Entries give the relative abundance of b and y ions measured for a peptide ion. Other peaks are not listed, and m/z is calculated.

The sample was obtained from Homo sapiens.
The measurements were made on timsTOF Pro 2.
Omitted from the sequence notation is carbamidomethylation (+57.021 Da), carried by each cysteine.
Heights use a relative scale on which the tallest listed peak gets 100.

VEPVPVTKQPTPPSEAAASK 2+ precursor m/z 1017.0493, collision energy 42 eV
425.239(100.00) <b4>
857.436(49.05) <y9>
978.562(8.65) <b9>
1055.537(32.69) <y11>
1176.662(8.65) <b11>
1183.595(40.38) <y12>
1412.738(9.61) <y14>

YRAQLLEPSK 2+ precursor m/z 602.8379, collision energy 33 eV
234.145(63.38) <y2>
331.198(100.00) <y3>
460.240(49.41) <y4>
519.267(43.60) <b4>
573.324(68.02) <y5>
632.352(61.62) <b5>
745.436(45.92) <b6>
814.467(16.28) <y7>
874.478(86.04) <b7>
885.504(65.14) <y8>
1058.563(49.41) <b9>

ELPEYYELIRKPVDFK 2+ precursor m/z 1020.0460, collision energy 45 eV
294.181(38.40) <y2>
508.277(100.00) <y4>
605.329(54.39) <y5>
733.424(46.41) <y6>
889.525(72.02) <y7>
1002.609(63.18) <y8>
1037.483(17.60) <b8>
1150.567(25.61) <b9>
1306.668(79.98) <b10>
1434.763(48.00) <b11>
1699.905(36.01) <y13>

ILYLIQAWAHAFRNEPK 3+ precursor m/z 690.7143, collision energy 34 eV
227.175(34.01) <b2>
244.166(41.75) <y2>
390.239(75.10) <b3>
487.251(30.98) <y4>
499.762(46.80) <y8^2+>
503.323(49.17) <b4>
535.281(34.67) <y9^2+>
616.407(12.46) <b5>
628.320(41.75) <y10^2+>
643.352(34.67) <y5>
663.839(59.28) <y11^2+>
727.868(29.30) <y12^2+>
744.465(22.56) <b6>
784.410(41.75) <y13^2+>
790.421(47.14) <y6>
792.446(39.40) <b13^2+>
840.952(91.94) <y14^2+>
849.467(26.61) <b14^2+>
861.458(22.56) <y7>
913.989(29.30) <b15^2+>
922.484(100.00) <y15^2+>
962.515(42.75) <b16^2+>
979.026(25.59) <y16^2+>
998.517(20.20) <y8>
1069.554(29.64) <y9>
1255.633(22.22) <y10>
1326.670(22.90) <y11>

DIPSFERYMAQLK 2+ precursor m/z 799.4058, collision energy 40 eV
229.118(62.74) <b2>
260.197(91.02) <y2>
326.171(100.00) <b3>
388.255(81.40) <y3>
459.293(62.74) <y4>
590.333(57.91) <y5>
689.314(38.62) <b6>
909.497(22.07) <y7>
1038.540(55.18) <y8>
1139.519(30.35) <b9>
1185.609(68.26) <y9>
1210.556(53.12) <b10>
1272.641(48.27) <y10>
1338.615(50.34) <b11>
1369.693(61.38) <y11>
1451.699(39.31) <b12>

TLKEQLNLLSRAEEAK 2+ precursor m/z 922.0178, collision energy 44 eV
547.272(93.85) <y5>
827.462(74.07) <b7>
1053.630(100.00) <b9>
1625.886(11.11) <b14>
1696.923(61.72) <b15>

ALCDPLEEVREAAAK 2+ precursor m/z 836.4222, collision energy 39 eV
345.159(100.00) <b3>
460.186(86.96) <b4>
744.436(96.53) <y7>
873.479(60.01) <y8>
1002.521(77.39) <y9>
1027.476(53.91) <b9>
1115.605(70.46) <y10>
1212.658(8.70) <y11>
1327.685(21.74) <y12>
1454.694(10.44) <b13>
1487.716(17.40) <y13>

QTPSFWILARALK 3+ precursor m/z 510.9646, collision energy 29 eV
331.234(20.48) <y3>
336.232(58.25) <y6^2+>
487.335(24.10) <y4>
558.372(81.10) <y5>
559.348(59.86) <y9^2+>
561.267(27.71) <b5>
602.864(53.81) <y10^2+>
651.390(93.99) <y11^2+>
671.456(100.00) <y6>
747.346(25.71) <b6>
784.540(59.42) <y7>
860.430(27.71) <b7>
970.620(68.26) <y8>
1204.720(30.13) <y10>

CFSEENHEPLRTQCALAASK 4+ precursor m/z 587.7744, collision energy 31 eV
245.155(34.45) <y5^2+>
305.182(30.86) <y3>
308.106(36.47) <b2>
376.219(53.56) <y4>
395.138(18.12) <b3>
452.666(25.76) <b7^2+>
475.242(41.06) <y9^2+>
489.303(21.18) <y5>
517.188(29.59) <b8^2+>
560.340(18.87) <y6>
609.835(22.19) <y11^2+>
653.224(27.54) <b5>
658.361(100.00) <y12^2+>
700.307(26.27) <b11^2+>
720.371(26.54) <y7>
722.882(38.01) <y13^2+>
767.266(33.94) <b6>
791.412(11.48) <y14^2+>
848.429(20.92) <y8>
848.433(18.37) <y15^2+>
904.325(20.92) <b7>
912.955(24.23) <y16^2+>
930.394(23.22) <b15^2+>
986.936(26.03) <b16^2+>
1022.454(25.00) <b17^2+>
1315.715(16.83) <y12>

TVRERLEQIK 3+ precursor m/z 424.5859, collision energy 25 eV
260.197(13.16) <y2>
378.230(12.35) <b6^2+>
388.255(12.76) <y3>
442.751(32.18) <b7^2+>
458.267(23.28) <y7^2+>
486.267(15.19) <b4>
506.780(100.00) <b8^2+>
536.317(18.82) <y8^2+>
563.322(34.81) <b9^2+>
630.382(18.02) <y5>
884.495(13.35) <b7>
1012.553(14.98) <b8>

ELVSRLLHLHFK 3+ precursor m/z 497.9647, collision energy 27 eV
294.181(56.35) <y2>
341.195(62.89) <y5^2+>
431.240(34.28) <y3>
474.785(51.66) <b8^2+>
544.324(17.37) <y4>
575.846(61.04) <y9^2+>
585.336(21.59) <b5>
599.856(39.43) <b10^2+>
625.380(100.00) <y10^2+>
673.391(43.65) <b11^2+>
681.383(60.55) <y5>
681.922(56.35) <y11^2+>
698.420(49.76) <b6>
811.504(47.41) <b7>
1061.647(20.19) <b9>
1063.652(28.64) <y8>

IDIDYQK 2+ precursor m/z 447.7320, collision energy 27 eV
229.118(35.77) <b2>
275.171(20.15) <y2>
438.235(36.01) <y3>
457.229(31.74) <b4>
553.262(26.20) <y4>
620.293(25.20) <b5>
666.346(22.67) <y5>
781.373(100.00) <y6>